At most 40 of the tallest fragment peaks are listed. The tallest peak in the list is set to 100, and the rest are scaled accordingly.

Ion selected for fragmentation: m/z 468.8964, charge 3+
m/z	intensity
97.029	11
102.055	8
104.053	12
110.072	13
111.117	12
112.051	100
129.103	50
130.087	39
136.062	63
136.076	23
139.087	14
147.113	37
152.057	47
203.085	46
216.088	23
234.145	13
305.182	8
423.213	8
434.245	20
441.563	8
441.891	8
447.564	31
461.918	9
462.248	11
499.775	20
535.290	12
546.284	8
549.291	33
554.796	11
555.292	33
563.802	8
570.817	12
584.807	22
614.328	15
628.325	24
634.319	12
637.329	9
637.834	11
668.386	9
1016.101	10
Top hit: MM[Oxidation]QTGATHRIDK
Chance of being right: 60%
Other contenders: M[Oxidation]MQTGATHRIDK, probability 30%
The fragments leave the site open.
Protein's organism: Caulobacter vibrioides; Observed mass: 1403.667 Da
Ions assigned (best match):
immonium M: 104.053
immonium H: 110.072
y1-H2O: 129.103
y1-NH3: 130.087
y1: 147.113
precursor-CH4SO(3+): 447.564
y9(2+): 499.775
y10-H2O(2+): 554.796
y10-NH3(2+): 555.292
y10(2+): 563.802
y5: 668.386

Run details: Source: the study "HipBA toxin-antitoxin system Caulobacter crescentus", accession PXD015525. Species sampled: Caulobacter vibrioides NA1000. Recorded for this sample: strain: NA1000; material: cells; genotype: wild type; time: exponential phase; medium: PYE; extract: SCX fraction, IMAC phosphopeptide enrichment. Proteolysis: trypsin. The peptide ions were fragmented by HCD; the mass spectrometer was Q Exactive.